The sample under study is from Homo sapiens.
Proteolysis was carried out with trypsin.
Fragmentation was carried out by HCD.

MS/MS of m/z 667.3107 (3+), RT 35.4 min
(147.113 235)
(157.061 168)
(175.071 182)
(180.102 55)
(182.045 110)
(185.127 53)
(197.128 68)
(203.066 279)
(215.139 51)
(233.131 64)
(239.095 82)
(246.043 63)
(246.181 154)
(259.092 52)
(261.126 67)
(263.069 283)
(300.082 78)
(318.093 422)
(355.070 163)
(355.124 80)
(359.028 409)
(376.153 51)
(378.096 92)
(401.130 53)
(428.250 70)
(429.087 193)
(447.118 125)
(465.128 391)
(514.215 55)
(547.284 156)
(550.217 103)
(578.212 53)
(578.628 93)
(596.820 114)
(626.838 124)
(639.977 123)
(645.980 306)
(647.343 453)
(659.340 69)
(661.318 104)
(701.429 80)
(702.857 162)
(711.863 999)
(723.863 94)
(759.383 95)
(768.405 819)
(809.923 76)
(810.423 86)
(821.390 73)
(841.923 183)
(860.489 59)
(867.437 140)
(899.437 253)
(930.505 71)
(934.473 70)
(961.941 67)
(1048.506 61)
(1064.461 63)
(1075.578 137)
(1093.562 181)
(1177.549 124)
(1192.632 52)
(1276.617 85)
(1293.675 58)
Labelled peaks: y(1) = 147.113, y(2) = 246.181, y(6) = 701.429, y(8) = 930.505, y(9) = 1093.562, y(9)++ = 547.284, y(10) = 1192.632, y(10)++ = 596.820, y(11) = 1293.675, y(11)++ = 647.343, y(12)++ = 711.863, y(13)++ = 768.405, y(14)++ = 841.923, y(15)++ = 899.437, b(2) = 203.066, b(3) = 318.093, b(4) = 465.128, b(5) = 578.212, y(12)-H2O++ = 702.857, y(14)-CH4SO++ = 809.923, y(15)-CH4SO++ = 867.437, b(3)-H2O = 300.082, b(4)-CH4SO = 401.130, b(4)-H2O = 447.118, b(5)-CH4SO = 514.215, a(2) = 175.071, a(5) = 550.217, parent-CH4SO+++ = 645.980, int(M(ox)I-CO) = 233.131, int(M(ox)I) = 261.126, int(DM(ox)) = 263.069, int(DM(ox)I) = 376.153, int(DDM(ox)) = 378.096, y(14)-CH4SO++ isotope = 810.423
Assignment: SDDM(ox)IETVYNDRGEIVK (confident)
Mods: oxidation on M4
Chemical formula: C83H134N22O33S
Bonds covered: 11 of 16
Residues the ladder does not order: S1-D2, N10-D11, R12-I15